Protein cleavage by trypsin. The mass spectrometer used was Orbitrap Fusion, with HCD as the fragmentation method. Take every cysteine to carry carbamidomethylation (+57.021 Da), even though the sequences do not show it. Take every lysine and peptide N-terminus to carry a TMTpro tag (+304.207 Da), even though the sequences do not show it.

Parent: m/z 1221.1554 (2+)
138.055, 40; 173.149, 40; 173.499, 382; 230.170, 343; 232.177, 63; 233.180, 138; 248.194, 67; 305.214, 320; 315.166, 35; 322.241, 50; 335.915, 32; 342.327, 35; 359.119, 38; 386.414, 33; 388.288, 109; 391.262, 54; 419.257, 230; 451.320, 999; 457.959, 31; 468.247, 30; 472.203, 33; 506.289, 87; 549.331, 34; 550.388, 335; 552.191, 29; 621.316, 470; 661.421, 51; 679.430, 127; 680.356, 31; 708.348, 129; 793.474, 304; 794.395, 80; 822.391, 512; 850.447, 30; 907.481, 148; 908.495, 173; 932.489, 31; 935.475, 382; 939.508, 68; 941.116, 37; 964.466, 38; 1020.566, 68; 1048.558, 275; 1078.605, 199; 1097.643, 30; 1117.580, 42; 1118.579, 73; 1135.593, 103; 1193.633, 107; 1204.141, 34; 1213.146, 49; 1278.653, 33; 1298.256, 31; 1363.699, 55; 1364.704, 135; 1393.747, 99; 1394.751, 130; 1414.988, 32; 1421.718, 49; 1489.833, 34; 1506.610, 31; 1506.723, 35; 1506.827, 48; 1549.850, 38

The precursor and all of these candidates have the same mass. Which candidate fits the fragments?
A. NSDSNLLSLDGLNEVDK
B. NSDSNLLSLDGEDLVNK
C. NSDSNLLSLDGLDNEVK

Result: C, NSDSNLLSLDGLDNEVK.

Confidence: 0.99
Ions assigned:
451.320 y1
550.388 y2
679.430 y3
793.474 y4
908.495 y5
1078.605 y7
1193.633 y8
1393.747 y10
1506.827 y11
419.257 b1
506.289 b2
621.316 b3
708.348 b4
822.391 b5
935.475 b6
1048.558 b7
1135.593 b8
1363.699 b10
661.421 y3-18
1117.580 b8-18
391.262 a1
680.356 a4
794.395 a5
907.481 a6
1020.566 a7
315.166 int(SNL)
359.119 int(DNE)
472.203 int(LDNE)
305.214 cleaved tag
1394.751 y10+i